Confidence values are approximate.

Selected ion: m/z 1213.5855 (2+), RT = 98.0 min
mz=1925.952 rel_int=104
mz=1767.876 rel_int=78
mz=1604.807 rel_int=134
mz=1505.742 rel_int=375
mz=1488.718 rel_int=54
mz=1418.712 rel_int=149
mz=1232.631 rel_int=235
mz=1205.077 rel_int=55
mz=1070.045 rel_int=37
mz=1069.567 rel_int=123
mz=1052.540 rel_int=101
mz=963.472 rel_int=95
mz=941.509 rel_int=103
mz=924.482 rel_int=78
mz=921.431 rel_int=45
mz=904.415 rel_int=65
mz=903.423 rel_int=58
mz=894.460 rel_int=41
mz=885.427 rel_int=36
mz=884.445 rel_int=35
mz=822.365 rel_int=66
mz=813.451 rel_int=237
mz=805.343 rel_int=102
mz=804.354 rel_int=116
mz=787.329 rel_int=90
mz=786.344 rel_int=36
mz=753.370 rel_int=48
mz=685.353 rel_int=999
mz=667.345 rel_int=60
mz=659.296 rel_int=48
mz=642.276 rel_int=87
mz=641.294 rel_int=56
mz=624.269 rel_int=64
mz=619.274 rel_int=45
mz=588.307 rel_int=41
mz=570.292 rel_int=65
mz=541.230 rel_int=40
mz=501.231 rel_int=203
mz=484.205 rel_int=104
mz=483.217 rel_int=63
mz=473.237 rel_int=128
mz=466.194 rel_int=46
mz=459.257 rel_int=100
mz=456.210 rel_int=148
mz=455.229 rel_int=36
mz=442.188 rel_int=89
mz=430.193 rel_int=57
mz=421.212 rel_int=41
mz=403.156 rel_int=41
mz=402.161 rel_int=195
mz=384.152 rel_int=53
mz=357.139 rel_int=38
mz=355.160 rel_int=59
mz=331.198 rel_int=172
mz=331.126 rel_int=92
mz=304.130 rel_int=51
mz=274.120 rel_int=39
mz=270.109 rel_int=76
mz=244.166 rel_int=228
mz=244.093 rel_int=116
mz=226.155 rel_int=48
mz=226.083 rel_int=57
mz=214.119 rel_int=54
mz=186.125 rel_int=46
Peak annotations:
m/z 685.353: y6
m/z 1505.742: y12
m/z 813.451: y7
m/z 1232.631: y10
m/z 244.166: y2
m/z 501.231: b5
m/z 402.161: b4
m/z 331.198: y3
m/z 1418.712: y11
m/z 1604.807: y13
m/z 473.237: a5
m/z 1069.567: y9
m/z 804.354: b8-H2O
m/z 244.093: int EN
m/z 1925.952: y16
m/z 484.205: b5-NH3
m/z 941.509: y8
m/z 805.343: b8-NH3
m/z 1052.540: y9-NH3
m/z 459.257: y4
m/z 963.472: y16++
m/z 331.126: int SEN
m/z 642.276: b7-NH3
m/z 1767.876: y14
m/z 924.482: y8-NH3
m/z 270.109: b3-H2O
m/z 822.365: b8
m/z 904.415: b9-NH3
m/z 570.292: y5-H2O
m/z 483.217: b5-H2O
m/z 667.345: y6-H2O
m/z 355.160: int PEQ
m/z 903.423: b9-H2O
m/z 226.083: int EN-H2O
m/z 430.193: int SENV
m/z 641.294: b7-H2O
m/z 1205.077: prec-NH3++
m/z 214.119: int NV
m/z 1488.718: y12-NH3
m/z 384.152: b4-H2O
m/z 226.155: y2-H2O
m/z 659.296: b7
m/z 753.370: y12++
m/z 186.125: int NV-CO
m/z 921.431: b9
m/z 421.212: int VGTY
m/z 588.307: y5
m/z 541.230: b6-NH3
m/z 274.120: int SW
m/z 884.445: y14++
Possible peptides:
* ASENVGTYVSWYQQKPEQSPK (prob. 0.99)
Elemental formula: C108H160N28O36 | Explained intensity: 88% | Cleavages seen: 15 of 20 | Order not shown by the fragments: A1-N4, G6-T7, P20-K21

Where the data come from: Digested with trypsin. How were the spectra acquired? On Q Exactive HF, using HCD.